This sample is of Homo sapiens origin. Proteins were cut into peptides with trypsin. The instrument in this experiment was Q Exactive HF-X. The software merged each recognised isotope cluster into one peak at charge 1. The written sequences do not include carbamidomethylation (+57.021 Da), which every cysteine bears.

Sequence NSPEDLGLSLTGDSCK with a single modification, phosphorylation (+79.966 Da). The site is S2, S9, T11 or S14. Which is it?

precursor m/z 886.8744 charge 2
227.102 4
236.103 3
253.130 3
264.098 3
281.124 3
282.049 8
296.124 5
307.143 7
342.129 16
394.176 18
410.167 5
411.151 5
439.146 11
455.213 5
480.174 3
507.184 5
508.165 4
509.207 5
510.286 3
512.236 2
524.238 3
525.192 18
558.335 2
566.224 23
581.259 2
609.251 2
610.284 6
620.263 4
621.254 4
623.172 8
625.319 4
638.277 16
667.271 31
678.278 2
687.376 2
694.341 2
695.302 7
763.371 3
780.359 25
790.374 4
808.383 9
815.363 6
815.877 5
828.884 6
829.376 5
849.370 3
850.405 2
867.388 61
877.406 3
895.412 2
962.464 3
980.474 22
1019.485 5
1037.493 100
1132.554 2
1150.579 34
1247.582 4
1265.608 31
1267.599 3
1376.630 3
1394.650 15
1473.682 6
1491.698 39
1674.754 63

A modification at S2 accounts for y8 at 867.388, y10 at 1037.493 and y14 at 1491.698, whereas one at S9 does not. The site that agrees with y8 at 867.388, y10 at 1037.493 and y14 at 1491.698 is S2 and not T11. Putting the modification on S2 matches y8 at 867.388, y10 at 1037.493 and y14 at 1491.698; putting it on S14 does not. Assigned site S2: NS(ph)PEDLGLSLTGDSCK.

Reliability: 0.99
Peak identities: y2 at 307.143 | y3 at 394.176 | y4 at 509.207 | y5 at 566.224 | y6 at 667.271 | y7 at 780.359 | y8 at 867.388 | y9 at 980.474 | y10 at 1037.493 | y11 at 1150.579 | y12 at 1265.608 | y13 at 1394.650 | y14 at 1491.698 | b2 at 282.049 | b5 at 623.172 | y9-H2O at 962.464 | y10-H2O at 1019.485 | y13-H2O at 1376.630 | y14-H2O at 1473.682 | b3-H3PO4 at 281.124 | b4-H3PO4 at 410.167 | b5-H3PO4 at 525.192 | b6-H3PO4 at 638.277 | b7-H3PO4 at 695.302 | b8-H3PO4 at 808.383 | b9-H3PO4 at 895.412 | PE internal at 227.102 | PED internal at 342.129 | PEDL internal at 455.213 | PEDLG internal at 512.236 | PEDLGL internal at 625.319